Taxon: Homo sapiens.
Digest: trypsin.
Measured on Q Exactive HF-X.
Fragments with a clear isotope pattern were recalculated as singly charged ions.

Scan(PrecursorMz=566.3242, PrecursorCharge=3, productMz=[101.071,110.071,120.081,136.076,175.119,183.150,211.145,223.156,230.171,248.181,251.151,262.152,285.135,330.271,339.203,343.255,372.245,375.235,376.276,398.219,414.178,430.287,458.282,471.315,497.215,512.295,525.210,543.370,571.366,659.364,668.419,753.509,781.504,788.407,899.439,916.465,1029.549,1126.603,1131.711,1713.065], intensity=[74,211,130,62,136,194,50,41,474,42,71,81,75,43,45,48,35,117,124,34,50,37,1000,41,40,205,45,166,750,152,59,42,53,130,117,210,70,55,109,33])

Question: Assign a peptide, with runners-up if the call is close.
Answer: [+229.1629]-K[+100.0160]LPIQEFHLSR
Est. probability: 90%

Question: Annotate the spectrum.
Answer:
101.07 imm. Q
110.07 imm. H
120.08 imm. F
175.12 y1
183.15 internal LP-CO
211.15 internal LP
223.16 internal HL-CO
230.17 intact tag
251.15 internal HL
262.15 y2
285.14 internal FH
339.20 internal PIQ
375.24 y3
398.22 internal FHL
414.18 internal EFH
430.29 a1
458.28 b1
512.30 y4
543.37 a2
571.37 b2
659.36 y5
668.42 b3
753.51 a4
781.50 b4
788.41 y6
899.44 y7-NH3
916.47 y7
1029.55 y8
1126.60 y9

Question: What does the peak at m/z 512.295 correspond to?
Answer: The ion at m/z 512.295 is y4, corresponding to the last 4 residues (HLSR), charge 1+.

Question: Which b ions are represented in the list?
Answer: b1, b2, b3 and b4.

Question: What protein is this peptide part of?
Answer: Flap endonuclease 1 (FEN1, P39748), residues 201 to 211.

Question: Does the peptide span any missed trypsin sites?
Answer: None.